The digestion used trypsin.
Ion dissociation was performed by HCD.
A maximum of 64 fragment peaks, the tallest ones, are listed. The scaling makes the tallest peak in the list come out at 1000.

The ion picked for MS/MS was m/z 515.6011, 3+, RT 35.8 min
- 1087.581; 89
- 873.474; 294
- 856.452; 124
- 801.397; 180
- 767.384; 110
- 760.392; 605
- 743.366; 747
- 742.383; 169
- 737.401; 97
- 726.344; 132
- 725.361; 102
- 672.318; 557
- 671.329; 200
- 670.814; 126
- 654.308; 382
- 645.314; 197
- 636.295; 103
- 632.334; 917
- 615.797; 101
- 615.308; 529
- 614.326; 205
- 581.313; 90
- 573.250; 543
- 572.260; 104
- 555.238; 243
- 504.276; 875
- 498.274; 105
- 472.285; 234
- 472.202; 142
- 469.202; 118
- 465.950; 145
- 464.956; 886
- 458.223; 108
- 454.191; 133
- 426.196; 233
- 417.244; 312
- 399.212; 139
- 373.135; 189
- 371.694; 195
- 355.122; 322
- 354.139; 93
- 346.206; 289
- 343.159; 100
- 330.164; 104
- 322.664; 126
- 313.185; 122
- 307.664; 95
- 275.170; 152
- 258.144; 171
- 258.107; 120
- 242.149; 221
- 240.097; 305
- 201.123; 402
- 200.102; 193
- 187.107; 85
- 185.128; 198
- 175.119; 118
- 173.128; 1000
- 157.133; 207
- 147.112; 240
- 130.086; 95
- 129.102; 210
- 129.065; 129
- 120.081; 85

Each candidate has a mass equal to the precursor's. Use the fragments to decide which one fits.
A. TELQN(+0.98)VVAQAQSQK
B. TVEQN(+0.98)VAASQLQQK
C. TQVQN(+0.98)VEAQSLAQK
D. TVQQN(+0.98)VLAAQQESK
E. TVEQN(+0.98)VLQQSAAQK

Answer: E
Counting the matched b and y ions gives 4 for A, 10 for B, 5 for C, 4 for D and 13 for E.

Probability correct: 0.98
Explained peaks: 173.13 [a2], 632.33 [y6], 504.28 [y5], 743.37 [y7-NH3], 760.39 [y7], 672.32 [b6], 573.25 [b5], 615.31 [y6-NH3], 201.12 [b2], 654.31 [b6-H2O], 355.12 [EQN(+0.98)-H2O internal], 417.24 [y4], 240.10 [EQ-H2O internal], 873.47 [y8], 346.21 [y3], 555.24 [b5-H2O], 147.11 [y1], 242.15 [LQ internal], 129.10 [y1-H2O], 614.33 [y6-H2O], 371.69 [y7-H2O++], 200.10 [AQ internal], 373.14 [EQN(+0.98) internal], 258.14 [y2-NH3], 742.38 [y7-H2O], 275.17 [y2], 472.20 [VEQN(+0.98) internal], 856.45 [y8-NH3], 258.11 [EQ internal], 767.38 [b7-H2O], 458.22 [b4], 330.16 [b3], 343.16 [QN(+0.98)V internal], 130.09 [y1-NH3], 307.66 [y6-H2O++]